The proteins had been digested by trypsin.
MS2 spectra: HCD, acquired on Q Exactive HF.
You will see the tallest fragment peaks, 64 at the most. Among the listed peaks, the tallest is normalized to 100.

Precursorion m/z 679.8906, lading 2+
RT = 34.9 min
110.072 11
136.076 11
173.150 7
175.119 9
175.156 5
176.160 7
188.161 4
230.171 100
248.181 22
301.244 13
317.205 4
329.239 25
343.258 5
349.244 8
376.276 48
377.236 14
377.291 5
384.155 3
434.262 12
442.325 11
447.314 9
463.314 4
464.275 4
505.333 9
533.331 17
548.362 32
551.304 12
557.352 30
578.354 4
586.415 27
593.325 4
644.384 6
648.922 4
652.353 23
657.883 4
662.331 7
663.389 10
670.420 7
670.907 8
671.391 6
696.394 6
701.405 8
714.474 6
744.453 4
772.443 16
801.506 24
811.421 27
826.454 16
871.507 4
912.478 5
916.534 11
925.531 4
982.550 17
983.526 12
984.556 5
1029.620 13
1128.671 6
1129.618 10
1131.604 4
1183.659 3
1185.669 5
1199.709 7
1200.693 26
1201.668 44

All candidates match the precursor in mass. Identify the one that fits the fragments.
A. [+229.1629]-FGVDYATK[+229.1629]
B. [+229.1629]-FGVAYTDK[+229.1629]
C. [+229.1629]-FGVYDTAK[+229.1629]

C, peptide [+229.1629]-FGVYDTAK[+229.1629]. Matched b and y fragment ions: 9 for A, 7 for B and 13 for C.

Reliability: 99%
Fragment matches:
376.276 → y1+
447.314 → y2+
548.362 → y3+
663.389 → y4+
826.454 → y5+
925.531 → y6+
982.550 → y7+
377.236 → b1+
434.262 → b2+
533.331 → b3+
696.394 → b4+
811.421 → b5+
912.478 → b6+
349.244 → a1+
505.333 → a3+
136.076 → imm Y
230.171 → whole tag